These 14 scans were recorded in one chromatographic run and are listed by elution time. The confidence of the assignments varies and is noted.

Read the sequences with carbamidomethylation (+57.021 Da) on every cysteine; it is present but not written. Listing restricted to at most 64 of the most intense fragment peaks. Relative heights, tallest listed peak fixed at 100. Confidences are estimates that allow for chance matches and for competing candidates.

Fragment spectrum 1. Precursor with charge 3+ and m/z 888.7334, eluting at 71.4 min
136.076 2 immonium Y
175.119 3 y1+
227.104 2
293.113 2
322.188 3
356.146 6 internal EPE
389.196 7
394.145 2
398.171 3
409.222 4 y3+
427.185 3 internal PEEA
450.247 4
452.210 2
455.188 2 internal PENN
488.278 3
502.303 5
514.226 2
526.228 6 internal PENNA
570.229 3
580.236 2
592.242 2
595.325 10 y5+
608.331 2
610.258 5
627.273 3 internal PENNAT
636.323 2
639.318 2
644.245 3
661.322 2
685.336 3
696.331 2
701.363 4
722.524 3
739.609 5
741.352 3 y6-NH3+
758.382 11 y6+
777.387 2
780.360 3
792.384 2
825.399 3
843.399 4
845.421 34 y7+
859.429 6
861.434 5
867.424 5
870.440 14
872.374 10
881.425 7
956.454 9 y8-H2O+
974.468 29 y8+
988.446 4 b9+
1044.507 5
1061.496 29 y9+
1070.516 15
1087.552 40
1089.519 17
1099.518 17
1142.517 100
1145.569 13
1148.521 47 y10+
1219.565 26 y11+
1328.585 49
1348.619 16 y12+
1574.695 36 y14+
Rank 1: AVYEPENNATPEEASSESYSVAYR selected as M+1 [firm]
PTMs: none | Organism: Toxoplasma gondii | Order not fixed by the main ion series: A1-A9, P11-E12, S20-V21, A22-Y23

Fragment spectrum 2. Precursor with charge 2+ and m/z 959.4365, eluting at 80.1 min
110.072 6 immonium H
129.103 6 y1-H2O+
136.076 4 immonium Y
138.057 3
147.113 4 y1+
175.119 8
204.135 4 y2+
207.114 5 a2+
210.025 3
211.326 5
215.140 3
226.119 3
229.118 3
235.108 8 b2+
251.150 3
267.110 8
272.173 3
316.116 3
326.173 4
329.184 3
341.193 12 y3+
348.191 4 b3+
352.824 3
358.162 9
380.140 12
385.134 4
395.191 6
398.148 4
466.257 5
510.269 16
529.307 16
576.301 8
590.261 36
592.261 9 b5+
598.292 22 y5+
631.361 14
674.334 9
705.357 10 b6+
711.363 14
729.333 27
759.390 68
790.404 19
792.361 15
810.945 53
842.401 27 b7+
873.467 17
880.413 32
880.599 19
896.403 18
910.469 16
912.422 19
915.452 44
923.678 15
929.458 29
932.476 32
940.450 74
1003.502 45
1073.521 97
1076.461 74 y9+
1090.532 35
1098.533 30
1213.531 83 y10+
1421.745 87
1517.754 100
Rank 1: AYLEDLHSEFDEQHGK [firm]
PTMs: none | Precursor mass error: +2.3 ppm | Organism: Homo sapiens | Order not fixed by the main ion series: A1-Y2, E4-D5, S8-D11, E12-Q13

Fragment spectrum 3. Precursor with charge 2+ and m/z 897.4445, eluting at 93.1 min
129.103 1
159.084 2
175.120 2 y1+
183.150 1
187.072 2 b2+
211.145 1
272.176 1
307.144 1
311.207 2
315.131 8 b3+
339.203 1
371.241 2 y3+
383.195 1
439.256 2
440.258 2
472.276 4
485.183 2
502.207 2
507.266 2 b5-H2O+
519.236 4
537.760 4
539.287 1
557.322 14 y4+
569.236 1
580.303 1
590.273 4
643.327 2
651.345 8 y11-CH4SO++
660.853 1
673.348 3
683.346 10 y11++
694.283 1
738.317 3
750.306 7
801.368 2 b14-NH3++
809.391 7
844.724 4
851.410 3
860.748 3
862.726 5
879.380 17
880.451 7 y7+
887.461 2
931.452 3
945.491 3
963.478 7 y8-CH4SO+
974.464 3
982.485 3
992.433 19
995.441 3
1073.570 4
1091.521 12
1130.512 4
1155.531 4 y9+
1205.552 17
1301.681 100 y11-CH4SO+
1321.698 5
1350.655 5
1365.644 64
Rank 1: GEQIPIQM[Oxidation]AHDWPVR selected as M+1 [good]
PTMs: oxidation on M8 | Organism: Toxoplasma gondii | Order not fixed by the main ion series: G1-E2, P5-I6, Q7-M8, A9-D11, P13-V14

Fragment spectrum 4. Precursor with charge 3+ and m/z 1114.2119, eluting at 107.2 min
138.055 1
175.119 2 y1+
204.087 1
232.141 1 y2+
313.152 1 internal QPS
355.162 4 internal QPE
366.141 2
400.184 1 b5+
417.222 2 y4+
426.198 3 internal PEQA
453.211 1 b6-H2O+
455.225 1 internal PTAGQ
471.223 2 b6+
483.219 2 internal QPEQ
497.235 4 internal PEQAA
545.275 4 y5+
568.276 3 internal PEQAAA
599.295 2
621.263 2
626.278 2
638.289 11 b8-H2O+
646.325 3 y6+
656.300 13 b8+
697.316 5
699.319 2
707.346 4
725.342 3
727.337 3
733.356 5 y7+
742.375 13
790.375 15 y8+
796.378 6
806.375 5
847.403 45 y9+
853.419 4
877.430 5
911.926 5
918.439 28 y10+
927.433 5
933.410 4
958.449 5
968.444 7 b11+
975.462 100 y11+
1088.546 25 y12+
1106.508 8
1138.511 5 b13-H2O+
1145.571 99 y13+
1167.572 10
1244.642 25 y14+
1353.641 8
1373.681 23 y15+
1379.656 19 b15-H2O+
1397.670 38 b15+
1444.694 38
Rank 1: GGSPTAGQPSQSTLQPEQAAAEVGLGAGGSTQGQGR selected as M+3 [firm]
PTMs: none | Organism: Toxoplasma gondii | Order not fixed by the main ion series: G1-T5, G7-Q8, P9-Q11, S12-Q15, P16-A21, G33-Q34

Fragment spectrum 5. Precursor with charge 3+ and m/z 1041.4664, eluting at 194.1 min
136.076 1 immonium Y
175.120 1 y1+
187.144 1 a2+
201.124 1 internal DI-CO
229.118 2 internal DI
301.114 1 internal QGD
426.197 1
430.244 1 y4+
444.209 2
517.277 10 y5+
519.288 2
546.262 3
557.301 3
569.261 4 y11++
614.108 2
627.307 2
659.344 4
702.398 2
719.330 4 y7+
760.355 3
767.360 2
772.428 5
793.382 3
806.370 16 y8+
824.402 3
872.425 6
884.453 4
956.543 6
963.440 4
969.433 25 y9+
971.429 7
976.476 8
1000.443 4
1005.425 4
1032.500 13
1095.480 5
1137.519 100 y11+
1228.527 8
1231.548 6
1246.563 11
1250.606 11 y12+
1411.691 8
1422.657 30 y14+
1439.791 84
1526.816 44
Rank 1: TLFDCSSQGGAFDIAQGDLPAYSSDSPTGR selected as M+2 [tentative] or TLFDCSSQ[Deamidated]GGAFDIAQGDLPAYSSDSPTGR selected as M+1 [speculative] or TLFDCSSQGGAFDIAQ[Deamidated]GDLPAYSSDSPTGR selected as M+1 [speculative]
The extra dalton could be deamidation or an isotope peak.
Organism: Toxoplasma gondii

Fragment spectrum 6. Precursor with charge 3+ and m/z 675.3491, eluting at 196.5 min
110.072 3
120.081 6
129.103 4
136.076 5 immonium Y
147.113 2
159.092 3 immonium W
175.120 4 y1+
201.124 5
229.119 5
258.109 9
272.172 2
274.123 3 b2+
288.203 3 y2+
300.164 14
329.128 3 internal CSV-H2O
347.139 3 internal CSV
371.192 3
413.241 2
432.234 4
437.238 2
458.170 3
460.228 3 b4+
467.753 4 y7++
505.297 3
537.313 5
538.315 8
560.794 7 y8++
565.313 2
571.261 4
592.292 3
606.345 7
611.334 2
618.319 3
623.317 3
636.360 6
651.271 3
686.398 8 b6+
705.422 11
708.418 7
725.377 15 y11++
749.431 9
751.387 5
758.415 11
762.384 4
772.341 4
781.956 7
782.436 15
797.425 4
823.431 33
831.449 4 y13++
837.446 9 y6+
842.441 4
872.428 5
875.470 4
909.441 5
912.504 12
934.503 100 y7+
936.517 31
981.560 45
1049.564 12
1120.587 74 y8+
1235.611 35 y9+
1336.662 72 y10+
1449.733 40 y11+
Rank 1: ICSVILTDWPYKEELR selected as M+2 [good]
PTMs: only the fixed ones | Organism: Toxoplasma gondii | Order not fixed by the main ion series: I1-C2, Y11-E14

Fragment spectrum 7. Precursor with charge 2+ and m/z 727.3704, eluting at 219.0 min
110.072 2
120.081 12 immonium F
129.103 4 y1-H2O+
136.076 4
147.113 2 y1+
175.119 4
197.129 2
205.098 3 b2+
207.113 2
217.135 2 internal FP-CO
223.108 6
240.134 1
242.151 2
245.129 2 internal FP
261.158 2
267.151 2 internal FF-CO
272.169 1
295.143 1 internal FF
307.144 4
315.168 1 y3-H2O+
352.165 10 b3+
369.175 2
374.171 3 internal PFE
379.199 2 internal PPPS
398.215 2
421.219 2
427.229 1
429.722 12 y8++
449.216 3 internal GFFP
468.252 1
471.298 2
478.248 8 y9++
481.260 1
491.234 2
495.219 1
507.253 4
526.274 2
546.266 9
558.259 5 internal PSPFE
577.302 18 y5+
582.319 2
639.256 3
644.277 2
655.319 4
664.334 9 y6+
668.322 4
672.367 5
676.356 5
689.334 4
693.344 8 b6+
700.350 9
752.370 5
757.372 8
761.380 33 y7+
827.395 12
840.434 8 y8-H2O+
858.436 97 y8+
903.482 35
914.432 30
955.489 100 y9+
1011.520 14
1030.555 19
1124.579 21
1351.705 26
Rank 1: FGFFPPPSPFEGK [good]
PTMs: none | Precursor mass error: +12.7 ppm | Organism: Toxoplasma gondii | Order not fixed by the main ion series: F1-G2, P9-G12

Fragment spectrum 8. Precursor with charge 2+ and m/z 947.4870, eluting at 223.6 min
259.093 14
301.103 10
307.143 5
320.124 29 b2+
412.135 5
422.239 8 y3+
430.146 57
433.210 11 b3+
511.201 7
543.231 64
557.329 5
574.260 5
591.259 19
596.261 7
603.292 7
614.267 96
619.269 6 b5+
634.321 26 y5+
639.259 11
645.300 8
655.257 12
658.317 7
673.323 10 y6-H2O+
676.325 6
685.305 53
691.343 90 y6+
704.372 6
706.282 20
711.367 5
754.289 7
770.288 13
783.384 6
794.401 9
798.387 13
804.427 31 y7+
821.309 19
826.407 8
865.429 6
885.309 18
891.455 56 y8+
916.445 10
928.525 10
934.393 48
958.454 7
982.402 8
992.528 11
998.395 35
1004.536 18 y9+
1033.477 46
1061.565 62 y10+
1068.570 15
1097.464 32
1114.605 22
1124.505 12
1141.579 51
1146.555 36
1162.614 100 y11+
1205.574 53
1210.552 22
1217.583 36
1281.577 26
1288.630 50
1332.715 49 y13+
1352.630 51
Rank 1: TW[Dioxidation]IEGLTGLSIGPDFQK [good]
PTMs: dioxidation on W2 | Precursor mass error: +3.9 ppm | Organism: Homo sapiens | Order not fixed by the main ion series: T1-W2, P13-D14, F15-K17

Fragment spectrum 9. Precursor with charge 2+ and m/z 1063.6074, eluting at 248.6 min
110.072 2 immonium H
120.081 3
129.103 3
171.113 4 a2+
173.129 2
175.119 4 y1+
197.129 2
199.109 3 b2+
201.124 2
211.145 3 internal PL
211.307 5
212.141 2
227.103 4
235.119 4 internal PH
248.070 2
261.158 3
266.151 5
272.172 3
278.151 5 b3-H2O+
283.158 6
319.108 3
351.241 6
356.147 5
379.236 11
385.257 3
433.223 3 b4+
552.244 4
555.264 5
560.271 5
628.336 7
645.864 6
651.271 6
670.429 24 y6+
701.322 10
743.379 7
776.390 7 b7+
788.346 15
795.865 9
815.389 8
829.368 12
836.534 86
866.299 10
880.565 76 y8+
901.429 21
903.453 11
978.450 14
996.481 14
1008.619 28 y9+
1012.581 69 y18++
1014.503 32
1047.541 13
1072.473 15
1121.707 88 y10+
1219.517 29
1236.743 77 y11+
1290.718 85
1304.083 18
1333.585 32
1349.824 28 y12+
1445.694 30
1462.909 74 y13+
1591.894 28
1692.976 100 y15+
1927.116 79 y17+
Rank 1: TPPHTELLDLQPLPITALR selected as M+1 [firm]
PTMs: none | Organism: Toxoplasma gondii | Order not fixed by the main ion series: P3-H4, T5-E6, P12-L13, P14-L18

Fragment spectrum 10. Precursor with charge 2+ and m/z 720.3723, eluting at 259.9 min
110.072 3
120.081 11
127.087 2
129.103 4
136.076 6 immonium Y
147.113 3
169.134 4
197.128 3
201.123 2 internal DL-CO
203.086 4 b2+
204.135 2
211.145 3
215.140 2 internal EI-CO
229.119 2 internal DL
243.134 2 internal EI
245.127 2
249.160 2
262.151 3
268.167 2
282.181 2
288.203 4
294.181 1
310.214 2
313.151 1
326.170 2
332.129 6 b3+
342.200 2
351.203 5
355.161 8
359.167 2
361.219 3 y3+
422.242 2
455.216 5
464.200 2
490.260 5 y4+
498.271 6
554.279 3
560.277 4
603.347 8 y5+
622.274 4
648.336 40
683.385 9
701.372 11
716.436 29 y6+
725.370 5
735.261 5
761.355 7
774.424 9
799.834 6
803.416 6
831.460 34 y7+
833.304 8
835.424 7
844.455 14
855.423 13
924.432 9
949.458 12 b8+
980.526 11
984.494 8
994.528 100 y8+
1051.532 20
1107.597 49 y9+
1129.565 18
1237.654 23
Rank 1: AMEIYDLIESVR selected as M+1 [firm]
PTMs: none | Organism: Toxoplasma gondii | Order not fixed by the main ion series: A1-M2, S10-R12

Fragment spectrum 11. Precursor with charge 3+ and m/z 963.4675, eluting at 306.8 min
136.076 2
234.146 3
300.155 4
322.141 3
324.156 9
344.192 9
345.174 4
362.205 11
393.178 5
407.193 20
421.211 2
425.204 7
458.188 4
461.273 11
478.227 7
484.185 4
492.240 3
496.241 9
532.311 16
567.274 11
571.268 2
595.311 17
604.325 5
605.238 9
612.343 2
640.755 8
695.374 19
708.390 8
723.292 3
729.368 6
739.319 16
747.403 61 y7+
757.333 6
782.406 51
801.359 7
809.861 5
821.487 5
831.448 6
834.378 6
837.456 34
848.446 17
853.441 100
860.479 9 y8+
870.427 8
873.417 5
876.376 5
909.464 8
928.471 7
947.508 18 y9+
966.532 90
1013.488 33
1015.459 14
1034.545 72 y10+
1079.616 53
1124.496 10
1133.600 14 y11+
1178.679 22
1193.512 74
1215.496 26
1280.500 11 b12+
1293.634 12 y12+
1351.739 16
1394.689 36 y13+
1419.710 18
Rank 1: ESEACM[Oxidation]TAALEALVTCVSSLPSSSTIR selected as M+2 [good]
PTMs: oxidation on M6 | Organism: Toxoplasma gondii | Order not fixed by the main ion series: E1-A12, L13-V14, P21-R27

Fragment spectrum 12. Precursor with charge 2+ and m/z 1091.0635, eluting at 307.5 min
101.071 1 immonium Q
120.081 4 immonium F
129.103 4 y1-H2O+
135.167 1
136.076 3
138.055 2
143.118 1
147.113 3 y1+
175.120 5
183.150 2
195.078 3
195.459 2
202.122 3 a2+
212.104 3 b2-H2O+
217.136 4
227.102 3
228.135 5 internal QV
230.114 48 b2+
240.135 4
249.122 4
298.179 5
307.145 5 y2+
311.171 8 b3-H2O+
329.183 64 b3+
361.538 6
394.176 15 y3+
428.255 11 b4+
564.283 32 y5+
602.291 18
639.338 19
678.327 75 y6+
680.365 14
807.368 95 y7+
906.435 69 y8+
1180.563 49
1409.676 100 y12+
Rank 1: TQVVQTIENFIVENGLSCK selected as M+2 [firm]
PTMs: only the fixed ones | Organism: Toxoplasma gondii | Order not fixed by the main ion series: T1-Q2, Q5-I7, E8-I11, G15-L16

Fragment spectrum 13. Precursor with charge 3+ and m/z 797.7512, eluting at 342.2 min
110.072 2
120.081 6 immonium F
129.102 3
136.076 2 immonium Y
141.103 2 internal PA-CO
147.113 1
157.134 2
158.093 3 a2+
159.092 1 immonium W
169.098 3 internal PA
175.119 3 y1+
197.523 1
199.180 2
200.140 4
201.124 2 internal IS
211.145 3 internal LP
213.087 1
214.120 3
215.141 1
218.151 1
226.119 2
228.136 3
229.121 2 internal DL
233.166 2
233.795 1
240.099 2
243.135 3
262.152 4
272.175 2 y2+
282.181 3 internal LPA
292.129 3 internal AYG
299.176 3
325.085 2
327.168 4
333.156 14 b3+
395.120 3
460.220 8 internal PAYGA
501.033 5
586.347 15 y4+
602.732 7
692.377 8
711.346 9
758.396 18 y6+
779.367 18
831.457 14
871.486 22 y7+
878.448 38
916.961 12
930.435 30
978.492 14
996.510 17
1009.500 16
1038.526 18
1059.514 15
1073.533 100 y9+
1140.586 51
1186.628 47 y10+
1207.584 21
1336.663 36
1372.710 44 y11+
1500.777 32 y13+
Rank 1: NAFILPAYGAWISDLGDWKPR selected as M+1 [firm]
PTMs: none | Order not fixed by the main ion series: N1-F3, I4-Y8, G9-A10, S13-D14, G16-D17, W18-K19

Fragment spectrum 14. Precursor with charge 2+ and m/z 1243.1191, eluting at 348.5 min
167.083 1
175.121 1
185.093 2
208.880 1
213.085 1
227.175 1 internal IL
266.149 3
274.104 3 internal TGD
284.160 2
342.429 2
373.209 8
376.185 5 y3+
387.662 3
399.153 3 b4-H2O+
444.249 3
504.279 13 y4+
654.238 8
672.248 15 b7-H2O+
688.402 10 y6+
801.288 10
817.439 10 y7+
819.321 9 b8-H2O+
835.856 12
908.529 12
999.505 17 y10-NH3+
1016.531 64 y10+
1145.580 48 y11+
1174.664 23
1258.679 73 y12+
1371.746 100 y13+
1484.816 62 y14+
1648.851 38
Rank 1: EGETGDTFYILLEGAAEAIKNDK selected as M+1 [good]
PTMs: none | Organism: Toxoplasma gondii | Order not fixed by the main ion series: E1-Y9, G14-A16, A18-I19, N21-K23

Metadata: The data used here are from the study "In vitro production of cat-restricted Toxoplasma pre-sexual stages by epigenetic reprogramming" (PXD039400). Species in the dataset: Homo sapiens and Toxoplasma gondii RH. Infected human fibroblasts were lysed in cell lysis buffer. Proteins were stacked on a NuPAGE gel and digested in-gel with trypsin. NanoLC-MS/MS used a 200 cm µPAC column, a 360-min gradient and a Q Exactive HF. Conditions of this sample: strain: RH AP2XII-1 mAID / AP2XI-2 mAID; material: infected human foreskin fibroblast cells; genotype: AP2XII-1 and AP2XI-2 conditional double knockdown (auxin-inducible degron); treatment: indole-3-acetic acid (AP2 depletion); time: 48 h; medium: DMEM with 10% fetal bovine serum. enzyme=trypsin. Data acquired on Q Exactive HF.